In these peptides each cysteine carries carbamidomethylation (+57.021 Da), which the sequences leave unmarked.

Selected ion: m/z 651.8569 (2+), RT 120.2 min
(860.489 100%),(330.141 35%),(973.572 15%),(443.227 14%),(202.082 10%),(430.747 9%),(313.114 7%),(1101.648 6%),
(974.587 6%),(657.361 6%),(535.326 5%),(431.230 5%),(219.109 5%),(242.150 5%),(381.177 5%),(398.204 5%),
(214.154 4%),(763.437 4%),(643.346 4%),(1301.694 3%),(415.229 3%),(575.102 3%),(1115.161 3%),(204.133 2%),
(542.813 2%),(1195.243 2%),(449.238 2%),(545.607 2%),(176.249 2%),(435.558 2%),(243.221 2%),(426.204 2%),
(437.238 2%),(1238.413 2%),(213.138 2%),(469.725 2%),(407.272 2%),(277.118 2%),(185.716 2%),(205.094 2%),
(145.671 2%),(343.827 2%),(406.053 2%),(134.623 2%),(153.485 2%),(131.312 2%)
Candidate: SNQLPLDFALGK
Confidence in the match: near certain
Mass error: +1.0 ppm; Bond coverage: 6 of 11; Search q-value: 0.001
Peak annotations: 204.133 (y2); 535.326 (y5); 763.437 (y7); 860.489 (y8); 430.747 (y8++); 973.572 (y9); 202.082 (b2); 330.141 (b3); 443.227 (b4); 542.813 (y10-NH3++); 313.114 (b3-NH3); 426.204 (b4-NH3); 415.229 (a4); 643.346 (p-NH3++); 214.154 (internal QL-CO); 242.150 (internal QL); 657.361 (internal PLDFAL)

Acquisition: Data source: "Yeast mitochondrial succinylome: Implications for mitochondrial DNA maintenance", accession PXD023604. Source organism: Saccharomyces cerevisiae. Sample details: material: mitochondria (mitoplasts); genotype: wild type; extract: anti-succinyllysine enrichment. Digestion: trypsin. Instrument = LTQ Orbitrap Elite; fragmentation = HCD.